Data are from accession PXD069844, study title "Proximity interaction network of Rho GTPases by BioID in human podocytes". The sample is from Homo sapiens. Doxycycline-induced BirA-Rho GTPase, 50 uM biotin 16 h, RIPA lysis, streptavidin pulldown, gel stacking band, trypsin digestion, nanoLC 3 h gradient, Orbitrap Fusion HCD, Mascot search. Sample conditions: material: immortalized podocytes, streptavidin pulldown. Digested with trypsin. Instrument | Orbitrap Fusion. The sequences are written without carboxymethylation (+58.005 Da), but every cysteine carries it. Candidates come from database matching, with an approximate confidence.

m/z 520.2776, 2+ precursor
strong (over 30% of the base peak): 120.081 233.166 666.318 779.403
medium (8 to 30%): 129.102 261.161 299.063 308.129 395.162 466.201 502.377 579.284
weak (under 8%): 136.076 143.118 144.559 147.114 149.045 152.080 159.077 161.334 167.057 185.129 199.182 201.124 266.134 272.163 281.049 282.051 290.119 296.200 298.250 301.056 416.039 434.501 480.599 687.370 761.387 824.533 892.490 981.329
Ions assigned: [(147.114, "y1"), (308.129, "y2"), (395.162, "y3"), (466.201, "y4"), (579.284, "y5"), (666.318, "y6"), (779.403, "y7"), (892.490, "y8"), (261.161, "b2"), (129.102, "y1-H2O"), (290.119, "y2-H2O"), (761.387, "y7-H2O"), (233.166, "a2"), (159.077, "AS internal"), (185.129, "LA internal"), (201.124, "LS internal"), (272.163, "SLA internal"), (120.081, "imm F")]
Possible identities:
  FILSLASCK, probability 99%
Elemental formula: C47H78N10O14S
Calculated mass: 1038.5420 Da
Bond coverage: 8 of 8
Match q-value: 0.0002
From protein: RNA cytidine acetyltransferase (NAT10, Q9H0A0)
Protein's organism: Homo sapiens
Measured neutral mass: 1038.541 Da